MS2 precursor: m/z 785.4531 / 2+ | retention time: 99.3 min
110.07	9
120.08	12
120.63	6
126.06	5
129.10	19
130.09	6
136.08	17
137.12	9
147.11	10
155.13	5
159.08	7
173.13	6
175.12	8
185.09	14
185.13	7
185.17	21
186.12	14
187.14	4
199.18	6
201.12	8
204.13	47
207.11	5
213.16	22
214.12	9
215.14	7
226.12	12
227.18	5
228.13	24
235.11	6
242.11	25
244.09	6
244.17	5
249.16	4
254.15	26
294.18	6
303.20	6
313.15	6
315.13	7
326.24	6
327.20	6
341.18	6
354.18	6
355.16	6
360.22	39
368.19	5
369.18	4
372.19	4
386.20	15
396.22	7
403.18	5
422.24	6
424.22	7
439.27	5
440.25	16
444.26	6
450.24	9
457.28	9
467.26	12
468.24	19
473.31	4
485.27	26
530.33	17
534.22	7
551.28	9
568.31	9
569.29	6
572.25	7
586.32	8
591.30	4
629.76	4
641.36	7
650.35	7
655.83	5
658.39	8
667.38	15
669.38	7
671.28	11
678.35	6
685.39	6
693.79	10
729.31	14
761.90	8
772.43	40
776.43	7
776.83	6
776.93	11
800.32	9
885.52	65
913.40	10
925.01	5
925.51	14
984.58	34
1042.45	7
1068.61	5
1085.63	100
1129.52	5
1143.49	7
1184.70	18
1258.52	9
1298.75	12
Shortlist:
* GTLNVTVINQGIGVGK - 99%
Modified residues: none
Calculated mass: 1568.8886 Da
Mass error: +1.9 ppm
From protein: Phosphoacetylglucosamine mutase (nst, Q9VTZ4)
Position in protein: 234-249
Protein's organism: Drosophila melanogaster
Observed mass: 1568.892 Da
Residues the ladder does not order: G1-T2
Ions assigned: 1085.63 -> y11, 885.52 -> y9, 204.13 -> y2, 772.43 -> y8, 360.22 -> y4, 984.58 -> y10, 485.27 -> b5, 254.15 -> b3-H2O, 228.13 -> int LN, 213.16 -> int VI, 185.17 -> int VI-CO, 468.24 -> b5-NH3, 129.10 -> y1-H2O, 1184.70 -> y12, 530.33 -> y6, 386.20 -> b4, 667.38 -> b7-H2O, 186.12 -> y2-H2O, 1298.75 -> y13, 467.26 -> b5-H2O, 147.11 -> y1, 568.31 -> b6-H2O, 214.12 -> int NV, 457.28 -> a5, 201.12 -> int VT, 658.39 -> y7, 586.32 -> b6, 159.08 -> b2, 215.14 -> int TL, 641.36 -> y7-NH3, 327.20 -> int LNV, 173.13 -> int VT-CO, 685.39 -> b7, 130.09 -> y1-NH3, 569.29 -> b6-NH3, 303.20 -> y3, 244.17 -> a3, 368.19 -> b4-H2O, 1068.61 -> y11-NH3, 473.31 -> y5, 369.18 -> b4-NH3, 187.14 -> int TL-CO

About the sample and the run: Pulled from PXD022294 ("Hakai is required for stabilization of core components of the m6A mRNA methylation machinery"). The sample material stems from Drosophila melanogaster. The sample: strain: S2R+; material: cells; silac mix: Hakai knockdown (heavy) vs lacZ control knockdown (light), forward. Proteolysis: trypsin. MS/MS on Q Exactive Plus, fragmentation by HCD.